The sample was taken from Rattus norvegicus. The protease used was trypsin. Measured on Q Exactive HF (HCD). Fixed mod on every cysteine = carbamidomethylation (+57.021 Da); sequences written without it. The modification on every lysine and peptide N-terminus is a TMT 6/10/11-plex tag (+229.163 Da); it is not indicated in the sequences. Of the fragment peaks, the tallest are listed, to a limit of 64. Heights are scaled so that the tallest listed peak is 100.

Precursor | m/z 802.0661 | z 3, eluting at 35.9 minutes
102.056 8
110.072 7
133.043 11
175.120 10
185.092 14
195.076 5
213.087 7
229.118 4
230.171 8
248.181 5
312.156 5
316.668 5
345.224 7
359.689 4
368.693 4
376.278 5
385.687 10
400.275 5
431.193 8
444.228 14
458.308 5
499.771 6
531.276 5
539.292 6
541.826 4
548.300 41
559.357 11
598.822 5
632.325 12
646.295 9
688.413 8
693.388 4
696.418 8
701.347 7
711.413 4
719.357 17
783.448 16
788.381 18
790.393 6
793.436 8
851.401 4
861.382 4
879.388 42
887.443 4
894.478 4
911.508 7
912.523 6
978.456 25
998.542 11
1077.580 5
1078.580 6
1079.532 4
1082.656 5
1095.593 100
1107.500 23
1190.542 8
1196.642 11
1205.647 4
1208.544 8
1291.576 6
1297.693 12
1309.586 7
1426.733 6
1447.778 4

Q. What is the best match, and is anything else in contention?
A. DWTSCVETTPSQSHTLGIR (99%)

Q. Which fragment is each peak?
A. 175.120 y1+; 345.224 y3+; 458.308 y4+; 559.357 y5+; 696.418 y6+; 783.448 y7+; 911.508 y8+; 998.542 y9+; 499.771 y9++; 1095.593 y10+; 548.300 y10++; 1196.642 y11+; 598.822 y11++; 1297.693 y12+; 1426.733 y13+; 531.276 b2+; 632.325 b3+; 719.357 b4+; 879.388 b5+; 978.456 b6+; 1107.500 b7+; 1208.544 b8+; 1309.586 b9+; 894.478 y8-NH3+; 1077.580 y10-H2O+; 539.292 y10-H2O++; 701.347 b4-H2O+; 861.382 b5-H2O+; 1190.542 b8-H2O+; 1291.576 b9-H2O+; 185.092 int(PS); 229.118 int(VE); 102.056 immonium E; 110.072 immonium H; 133.043 immonium C(cam); 230.171 cleaved tag; 1078.580 y10-H2O+ M+1

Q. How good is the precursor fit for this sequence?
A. Since the calculated m/z is 802.0637, the error works out to +3.0 ppm.

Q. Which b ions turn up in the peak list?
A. b2, b3, b4, b5, b6, b7, b8 and b9.